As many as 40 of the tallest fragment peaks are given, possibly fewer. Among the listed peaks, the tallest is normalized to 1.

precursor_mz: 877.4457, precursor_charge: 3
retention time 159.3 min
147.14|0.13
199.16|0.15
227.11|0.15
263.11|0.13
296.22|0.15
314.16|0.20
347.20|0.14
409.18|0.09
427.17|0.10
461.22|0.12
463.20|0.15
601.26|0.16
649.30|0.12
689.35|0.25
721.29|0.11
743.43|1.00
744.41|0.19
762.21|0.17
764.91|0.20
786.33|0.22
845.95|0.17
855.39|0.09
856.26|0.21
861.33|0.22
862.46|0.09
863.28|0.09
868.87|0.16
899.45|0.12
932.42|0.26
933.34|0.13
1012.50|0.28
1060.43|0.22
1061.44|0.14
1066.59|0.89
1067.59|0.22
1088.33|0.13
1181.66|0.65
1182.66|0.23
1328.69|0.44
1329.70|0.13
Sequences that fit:
#1 IATLDM[Oxidation]PSDQIAANLQAVINEVC[Carbamidomethyl]K 90%
Elemental formula: C111H188N30O39S2; Monoisotopic mass: 2629.3091 Da; Explained intensity: 23%; Organism: Mus musculus; Precursor neutral mass: 2629.315 Da
Marked peaks:
147.14|0.13 (y1)
199.16|0.15 (unknown)
227.11|0.15 (unknown)
263.11|0.13 (unknown)
296.22|0.15 (unknown)
314.16|0.20 (unknown)
347.20|0.14 (unknown)
409.18|0.09 (unknown)
427.17|0.10 (unknown)
461.22|0.12 (unknown)
463.20|0.15 (unknown)
601.26|0.16 (b11++)
649.30|0.12 (y5)
689.35|0.25 (unknown)
721.29|0.11 (unknown)
743.43|1.00 (unknown)
744.41|0.19 (unknown)
762.21|0.17 (y6)
764.91|0.20 (unknown)
786.33|0.22 (b15++)
845.95|0.17 (unknown)
855.39|0.09 (unknown)
856.26|0.21 (unknown)
861.33|0.22 (y7)
862.46|0.09 (y7 isotope)
863.28|0.09 (unknown)
868.87|0.16 (unknown)
899.45|0.12 (unknown)
932.42|0.26 (y8)
933.34|0.13 (y8 isotope)
1012.50|0.28 (unknown)
1060.43|0.22 (y9)
1061.44|0.14 (y9 isotope)
1066.59|0.89 (unknown)
1067.59|0.22 (unknown)
1088.33|0.13 (b10)
1181.66|0.65 (unknown)
1182.66|0.23 (unknown)
1328.69|0.44 (unknown)
1329.70|0.13 (unknown)

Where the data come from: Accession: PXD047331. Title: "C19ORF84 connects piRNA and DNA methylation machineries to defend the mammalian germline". Sample source (organism): Mus musculus. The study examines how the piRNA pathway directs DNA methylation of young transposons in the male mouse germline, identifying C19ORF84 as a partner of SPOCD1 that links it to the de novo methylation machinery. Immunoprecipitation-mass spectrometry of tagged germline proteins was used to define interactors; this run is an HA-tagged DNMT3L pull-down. Cleavage enzyme: trypsin. MS2 spectra: HCD, acquired on Orbitrap Fusion Lumos. MS2 resolution: low (0.5 m/z tolerance).